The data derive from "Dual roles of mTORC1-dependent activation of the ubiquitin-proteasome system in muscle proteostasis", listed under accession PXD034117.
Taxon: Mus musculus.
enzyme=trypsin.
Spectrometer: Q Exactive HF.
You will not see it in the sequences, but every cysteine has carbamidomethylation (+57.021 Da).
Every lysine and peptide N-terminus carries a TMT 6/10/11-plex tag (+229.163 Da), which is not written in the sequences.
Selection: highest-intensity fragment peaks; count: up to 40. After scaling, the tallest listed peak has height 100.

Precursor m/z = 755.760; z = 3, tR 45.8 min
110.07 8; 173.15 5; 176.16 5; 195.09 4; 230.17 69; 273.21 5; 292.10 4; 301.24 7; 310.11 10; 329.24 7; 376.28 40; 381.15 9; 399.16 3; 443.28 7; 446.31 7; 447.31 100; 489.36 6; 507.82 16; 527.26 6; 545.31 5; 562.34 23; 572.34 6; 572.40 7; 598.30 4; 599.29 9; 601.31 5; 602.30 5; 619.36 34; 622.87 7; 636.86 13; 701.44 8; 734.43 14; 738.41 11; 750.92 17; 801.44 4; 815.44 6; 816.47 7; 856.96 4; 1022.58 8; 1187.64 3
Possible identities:
1) VNVKN(+0.98)EEIDEM(+15.99)IK	fairly high
Chemical formula: C90[13C]12H172N19[15N]3O32S
Intensity explained: 45%
Measured neutral mass: 2264.258 Da
Residues whose order the peaks leave open: V3-N5, I8-D9
Ion assignments: y1 (376.28), y2 (489.36), b1 (329.24), b2 (443.28), b5++ (507.82), b6++ (572.34), b7++ (636.86), b9++ (750.92), b10++ (815.44), y3-CH4SO (572.40), y4-CH4SO (701.44), y5-CH4SO (816.47), y8-CH4SO (1187.64), a1 (301.24), p-CH4SO+++ (734.43), intact tag (230.17)